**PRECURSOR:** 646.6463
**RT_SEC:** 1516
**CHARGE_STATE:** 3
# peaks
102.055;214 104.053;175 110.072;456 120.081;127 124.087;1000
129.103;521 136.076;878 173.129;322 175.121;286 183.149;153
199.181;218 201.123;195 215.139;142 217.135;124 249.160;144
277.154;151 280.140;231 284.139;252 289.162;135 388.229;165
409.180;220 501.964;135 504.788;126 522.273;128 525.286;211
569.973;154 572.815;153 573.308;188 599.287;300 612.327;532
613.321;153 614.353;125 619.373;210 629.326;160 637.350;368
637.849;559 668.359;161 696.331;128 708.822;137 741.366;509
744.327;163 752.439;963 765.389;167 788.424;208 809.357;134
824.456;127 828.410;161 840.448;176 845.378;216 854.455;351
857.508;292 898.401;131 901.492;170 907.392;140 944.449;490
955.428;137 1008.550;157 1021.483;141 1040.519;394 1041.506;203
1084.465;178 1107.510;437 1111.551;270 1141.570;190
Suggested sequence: AAHELSSMAGELESHVNR [0.99]
Elemental formula: C79H128N26O29S
Theoretical neutral mass: 1936.9061 Da
Precursor error: +5.6 ppm
Backbone bonds with an ion: 14 of 17
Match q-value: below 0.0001
Residues the ladder does not order: A1-H3
Peak identities:
y1: 175.12
y2: 289.16
y3: 388.23
y4: 525.29
y5: 612.33
y6: 741.37
y7: 854.46
y9: 1040.52
y10: 1111.55
y13²⁺: 708.82
b3: 280.14
b4: 409.18
b5: 522.27
b7: 696.33
b9: 898.40
b10: 955.43
b11: 1084.47
b12²⁺: 599.29
b8-H2O: 809.36
imm. E: 102.06
imm. M: 104.05
imm. H: 110.07

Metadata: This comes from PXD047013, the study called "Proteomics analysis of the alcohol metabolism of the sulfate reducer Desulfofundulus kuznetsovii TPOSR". Material from Desulfofundulus sp. TPOSR was analysed. Recorded for this sample: strain: TPOSR (DSM 110707); genome: GCF_011393055.1; material: cells; treatment: lactate (20 mM) as electron donor; time: mid-exponential phase. The proteins underwent trypsin digestion. Mass spectrometer: Orbitrap Exploris 480. Fragmentation method: HCD.